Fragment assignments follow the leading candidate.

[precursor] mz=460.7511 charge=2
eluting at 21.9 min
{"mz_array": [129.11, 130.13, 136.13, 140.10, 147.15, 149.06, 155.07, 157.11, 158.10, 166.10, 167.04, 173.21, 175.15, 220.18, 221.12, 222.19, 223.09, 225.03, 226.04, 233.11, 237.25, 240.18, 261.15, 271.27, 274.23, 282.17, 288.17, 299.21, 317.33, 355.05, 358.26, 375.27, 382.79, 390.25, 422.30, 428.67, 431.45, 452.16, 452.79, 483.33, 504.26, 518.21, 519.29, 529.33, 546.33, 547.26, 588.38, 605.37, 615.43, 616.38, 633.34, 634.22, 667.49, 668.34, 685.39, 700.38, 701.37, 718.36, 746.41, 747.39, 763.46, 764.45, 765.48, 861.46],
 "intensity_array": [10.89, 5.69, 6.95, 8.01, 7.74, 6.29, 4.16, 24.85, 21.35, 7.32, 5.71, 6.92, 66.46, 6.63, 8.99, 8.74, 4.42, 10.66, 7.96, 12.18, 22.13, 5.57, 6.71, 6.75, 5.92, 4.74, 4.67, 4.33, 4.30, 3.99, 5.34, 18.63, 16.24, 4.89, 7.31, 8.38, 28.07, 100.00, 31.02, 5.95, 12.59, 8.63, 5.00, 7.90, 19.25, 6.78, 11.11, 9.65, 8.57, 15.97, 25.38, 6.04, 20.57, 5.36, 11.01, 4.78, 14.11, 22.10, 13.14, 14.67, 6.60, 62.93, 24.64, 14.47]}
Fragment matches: y1 at 175.15; y2 at 288.17; y3 at 375.27; y4 at 504.26; y5 at 667.49; y6 at 764.45; y6 2+ at 382.79; b4 at 546.33; b5 at 633.34; b6 at 746.41; y1-H2O at 157.11; y2-NH3 at 271.27; y3-NH3 at 358.26; y6-NH3 at 747.39; b2-NH3 at 237.25; b4-NH3 at 529.33; b5-NH3 at 616.38; a1 at 129.11; a5 at 605.37; prec-H2O 2+ at 452.16; Imm-Y at 136.13; b4 isotope at 547.26; b5 isotope at 634.22; y5 isotope at 668.34; y6 isotope at 765.48
Sequence: RPYESLR (high)
Molecular formula: C40H65N13O12 | Monoisotopic mass: 919.4876 Da | Precursor mass error: +0.1 ppm | Bonds covered: 6 of 6 | Protein match: Type III restriction enzyme (MSMEI_1204, I7F7X4) | Neutral mass: 919.488 Da | Order not shown by the fragments: none

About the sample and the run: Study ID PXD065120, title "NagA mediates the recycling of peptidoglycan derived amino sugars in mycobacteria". This sample is of Mycolicibacterium smegmatis origin. Recorded for this sample: material: whole cells; medium: Middlebrook 7H9; time: mid-exponential phase (OD600 0.8); genotype: wild type. Peptides were generated by digestion with trypsin. Measurements were performed with Orbitrap Fusion as the instrument. MS2 resolution: low (0.5 m/z tolerance).